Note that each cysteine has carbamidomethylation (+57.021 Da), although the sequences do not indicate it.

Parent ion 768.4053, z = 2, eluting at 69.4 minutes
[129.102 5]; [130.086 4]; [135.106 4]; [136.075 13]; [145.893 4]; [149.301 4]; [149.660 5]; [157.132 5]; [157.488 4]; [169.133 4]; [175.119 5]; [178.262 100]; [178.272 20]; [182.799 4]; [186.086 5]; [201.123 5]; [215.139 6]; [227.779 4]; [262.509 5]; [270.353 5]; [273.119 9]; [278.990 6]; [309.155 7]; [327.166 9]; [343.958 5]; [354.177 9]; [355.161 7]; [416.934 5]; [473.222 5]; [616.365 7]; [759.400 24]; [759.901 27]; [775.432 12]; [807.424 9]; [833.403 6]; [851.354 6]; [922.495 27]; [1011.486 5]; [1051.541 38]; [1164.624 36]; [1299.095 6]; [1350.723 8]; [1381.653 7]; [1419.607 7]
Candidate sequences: {"QGSVIEFSTILEGR": "secure, 99%"}
Formula: C67H110N18O23
Calculated monoisotopic mass: 1534.7991 Da
Mass error: -2.0 ppm
Bonds covered: 7 of 13
Protein: Wolframin (WFS1, A0A8I5NSY6)
Location: 817-830
Order taken from the database: Q1-G2, S8-G13
Interpreted peaks:
y1 175.119
y7 775.432
y8 922.495
y9 1051.541
y10 1164.624
y12 1350.723
b2 186.086
b3 273.119
b4-H2O 354.177
b4-NH3 355.161
precursor-H2O^2 759.400
TI internal 215.139
precursor-H2O^2+i 759.901

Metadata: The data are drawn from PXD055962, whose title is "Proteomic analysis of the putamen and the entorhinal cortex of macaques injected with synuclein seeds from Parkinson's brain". Sample details: organism: Papio (baboon). The proteins were cleaved with trypsin. Fragmentation was carried out by HCD, with Orbitrap Fusion Lumos as the instrument.